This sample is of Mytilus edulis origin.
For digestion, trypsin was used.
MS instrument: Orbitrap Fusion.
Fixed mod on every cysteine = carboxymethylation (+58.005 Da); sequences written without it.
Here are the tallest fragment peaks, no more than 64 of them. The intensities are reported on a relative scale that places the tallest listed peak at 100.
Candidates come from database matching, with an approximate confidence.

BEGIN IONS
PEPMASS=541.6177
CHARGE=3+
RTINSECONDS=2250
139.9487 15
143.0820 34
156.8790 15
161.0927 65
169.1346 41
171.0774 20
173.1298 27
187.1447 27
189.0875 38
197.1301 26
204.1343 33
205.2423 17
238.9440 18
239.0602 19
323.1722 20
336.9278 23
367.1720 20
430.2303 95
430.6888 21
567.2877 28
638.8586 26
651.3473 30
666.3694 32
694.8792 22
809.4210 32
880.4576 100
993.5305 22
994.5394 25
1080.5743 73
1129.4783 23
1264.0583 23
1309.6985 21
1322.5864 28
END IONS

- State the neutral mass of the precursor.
  The calculation (m/z − 1.00728) × 3 returns 1621.831 Da.

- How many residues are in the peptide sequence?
  16 residues.

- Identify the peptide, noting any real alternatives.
  TSTGPVSIAE(me)VHPEGK
Est. probability: 90%
Close rivals: none

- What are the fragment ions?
  161.0927 [a2] | 169.1346 [int. PV-CO] | 171.0774 [b2-H2O] | 189.0875 [b2] | 197.1301 [int. PV] | 204.1343 [y2] | 430.2303 [y4] | 567.2877 [y5] | 638.8586 [y12++] | 666.3694 [y6] | 809.4210 [y7] | 880.4576 [y8] | 993.5305 [y9] | 994.5394 [y9 isotope] | 1080.5743 [y10]

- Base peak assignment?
  Assignment for m/z 880.4576: y8, i.e. the last 8 residues (AEVHPEGK), charge 1+.

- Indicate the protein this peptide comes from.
  Uncharacterized protein (MEDL_48358, A0A8S3TQ41), residues 1207 to 1222.

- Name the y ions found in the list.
  y2, y4, y5, y6, y7, y8, y9, y10 and y12.